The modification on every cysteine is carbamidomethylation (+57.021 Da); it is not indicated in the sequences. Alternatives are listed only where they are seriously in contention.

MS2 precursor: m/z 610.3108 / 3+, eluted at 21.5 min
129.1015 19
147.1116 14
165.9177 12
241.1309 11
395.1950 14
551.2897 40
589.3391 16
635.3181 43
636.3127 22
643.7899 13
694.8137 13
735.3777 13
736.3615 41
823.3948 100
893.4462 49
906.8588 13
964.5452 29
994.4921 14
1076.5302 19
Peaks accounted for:
  147.1116 y1
  635.3181 y5
  736.3615 y6
  823.3948 y7
  551.2897 b5
  735.3777 b7
  893.4462 b9
  129.1015 y1-H2O
  1076.5302 b11-NH3
Interpretation: ITAHQPSTGISTSCQLK - good
Elemental formula: C76H129N23O27S
Calculated monoisotopic mass: 1827.9149 Da
Precursor mass error: -2.4 ppm
Explained intensity: 68%
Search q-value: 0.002
Taxon: Caenorhabditis elegans
Residues whose order the peaks leave open: I1-Q5, P6-S7, T8-G9, S13-L16

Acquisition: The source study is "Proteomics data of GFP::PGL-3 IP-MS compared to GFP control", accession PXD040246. Origin (species): Caenorhabditis elegans. Sample details: material: embryos; treatment: heat stress (26 °C); extract: GFP-Trap immunoprecipitation. The proteins underwent trypsin digestion. Acquisition details: instrument Orbitrap Exploris 480, fragmentation HCD.